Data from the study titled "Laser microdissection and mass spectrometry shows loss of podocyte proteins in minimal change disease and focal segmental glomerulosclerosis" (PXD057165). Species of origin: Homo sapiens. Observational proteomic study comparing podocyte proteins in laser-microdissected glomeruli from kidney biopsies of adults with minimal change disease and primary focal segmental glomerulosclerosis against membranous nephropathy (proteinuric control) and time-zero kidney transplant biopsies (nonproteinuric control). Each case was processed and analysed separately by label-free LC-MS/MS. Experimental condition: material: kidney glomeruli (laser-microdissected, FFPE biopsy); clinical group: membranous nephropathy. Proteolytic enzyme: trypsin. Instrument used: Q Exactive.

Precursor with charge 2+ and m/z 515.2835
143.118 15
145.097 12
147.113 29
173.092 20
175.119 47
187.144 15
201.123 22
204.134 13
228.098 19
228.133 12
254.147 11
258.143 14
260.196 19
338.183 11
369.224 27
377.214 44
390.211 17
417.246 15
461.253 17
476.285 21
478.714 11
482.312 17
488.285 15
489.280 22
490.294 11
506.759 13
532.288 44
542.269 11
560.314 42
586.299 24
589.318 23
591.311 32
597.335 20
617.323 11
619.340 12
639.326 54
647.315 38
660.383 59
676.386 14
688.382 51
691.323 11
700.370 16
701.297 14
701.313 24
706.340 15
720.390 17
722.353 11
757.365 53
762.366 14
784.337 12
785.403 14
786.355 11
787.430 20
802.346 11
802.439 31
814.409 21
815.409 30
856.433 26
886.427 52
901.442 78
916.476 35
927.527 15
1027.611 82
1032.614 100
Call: INNVDLVDK - 90%
Mods: none
Theoretical neutral mass: 1028.5502 Da
Error: +2.2 ppm
Bond coverage: 5 of 8
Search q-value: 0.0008
From protein: Partitioning defective 3 homolog B (PARD3B, Q8TEW8)
Location: 257-265
Species: Homo sapiens
Observed mass: 1028.552 Da
Fragment assignments:
143.118 15 ?
145.097 12 ?
147.113 29 y1
173.092 20 ?
175.119 47 ?
187.144 15 ?
201.123 22 ?
204.134 13 ?
228.098 19 ?
228.133 12 b2
254.147 11 ?
258.143 14 ?
260.196 19 ?
338.183 11 ?
369.224 27 ?
377.214 44 ?
390.211 17 ?
417.246 15 ?
461.253 17 ?
476.285 21 ?
478.714 11 ?
482.312 17 ?
488.285 15 ?
489.280 22 ?
490.294 11 ?
506.759 13 p-NH3++
532.288 44 ?
542.269 11 ?
560.314 42 ?
586.299 24 ?
589.318 23 y5
591.311 32 ?
597.335 20 ?
617.323 11 ?
619.340 12 ?
639.326 54 ?
647.315 38 ?
660.383 59 ?
676.386 14 ?
688.382 51 y6
691.323 11 ?
700.370 16 ?
701.297 14 ?
701.313 24 ?
706.340 15 ?
720.390 17 ?
722.353 11 ?
757.365 53 ?
762.366 14 ?
784.337 12 ?
785.403 14 y7-NH3
786.355 11 ?
787.430 20 ?
802.346 11 ?
802.439 31 y7
814.409 21 ?
815.409 30 ?
856.433 26 ?
886.427 52 ?
901.442 78 ?
916.476 35 y8
927.527 15 ?
1027.611 82 ?
1032.614 100 ?